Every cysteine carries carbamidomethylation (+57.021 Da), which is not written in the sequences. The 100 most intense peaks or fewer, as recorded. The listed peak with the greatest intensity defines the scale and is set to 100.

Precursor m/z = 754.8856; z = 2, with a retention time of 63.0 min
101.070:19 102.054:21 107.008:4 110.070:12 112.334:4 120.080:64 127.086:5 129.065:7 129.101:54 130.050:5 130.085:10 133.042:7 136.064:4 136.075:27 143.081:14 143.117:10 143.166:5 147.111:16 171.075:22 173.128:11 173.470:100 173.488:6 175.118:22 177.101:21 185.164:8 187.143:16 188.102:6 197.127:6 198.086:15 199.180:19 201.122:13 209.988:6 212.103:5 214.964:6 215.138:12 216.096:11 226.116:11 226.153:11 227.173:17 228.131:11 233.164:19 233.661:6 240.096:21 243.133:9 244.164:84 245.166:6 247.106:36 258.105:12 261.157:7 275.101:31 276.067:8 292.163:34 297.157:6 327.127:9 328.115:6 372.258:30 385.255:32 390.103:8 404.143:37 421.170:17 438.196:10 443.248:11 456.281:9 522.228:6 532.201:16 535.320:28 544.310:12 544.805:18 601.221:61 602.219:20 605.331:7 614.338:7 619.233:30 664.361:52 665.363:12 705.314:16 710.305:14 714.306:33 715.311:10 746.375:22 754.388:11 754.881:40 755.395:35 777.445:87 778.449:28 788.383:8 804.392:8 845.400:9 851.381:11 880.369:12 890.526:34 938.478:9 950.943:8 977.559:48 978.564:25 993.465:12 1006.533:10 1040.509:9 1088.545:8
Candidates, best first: {"(-17.03)-QYEQSIIEYKPK": "almost certain, 99%"}
Formula: C70H105N15O22; Share of listed intensity explained: 62%; Bond coverage: 10 of 11
Labelled peaks: 101.070 -> Q immonium | 102.054 -> E immonium | 129.101 -> y1-H2O | 130.085 -> y1-NH3 | 136.075 -> Y immonium | 147.111 -> y1 | 173.128 -> int SI-CO | 188.102 -> int QS-CO | 198.086 -> int QS-H2O | 199.180 -> int II-CO | 201.122 -> int SI | 215.138 -> int IE-CO | 216.096 -> int QS | 226.153 -> y2-H2O | 227.173 -> int II | 240.096 -> int EQ-H2O | 243.133 -> int IE | 244.164 -> y2 | 245.166 -> y2 isotope | 247.106 -> a2 | 258.105 -> int EQ | 275.101 -> b2 | 292.163 -> int YK | 372.258 -> y3 | 404.143 -> b3 | 421.170 -> int YEQ | 443.248 -> int SIIE | 532.201 -> b4 | 535.320 -> y4 | 544.310 -> y9-H2O++ | 544.805 -> y9-NH3++ | 601.221 -> b5-H2O | 602.219 -> b5-H2O isotope | 619.233 -> b5 | 664.361 -> y5 | 665.363 -> y5 isotope | 714.306 -> b6-H2O | 715.311 -> b6-H2O isotope | 754.881 -> p++ | 777.445 -> y6 | 778.449 -> y6 isotope | 845.400 -> b7 | 890.526 -> y7 | 977.559 -> y8 | 978.564 -> y8 isotope

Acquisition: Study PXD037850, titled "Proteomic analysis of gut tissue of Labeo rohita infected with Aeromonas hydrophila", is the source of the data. Sample source (organism): Labeo rohita. Experimental condition: material: intestine tissue; treatment: vehicle (PBS injection); time: 48 hours post infection. The digesting enzyme was trypsin. Spectra were recorded on Orbitrap Fusion using HCD fragmentation.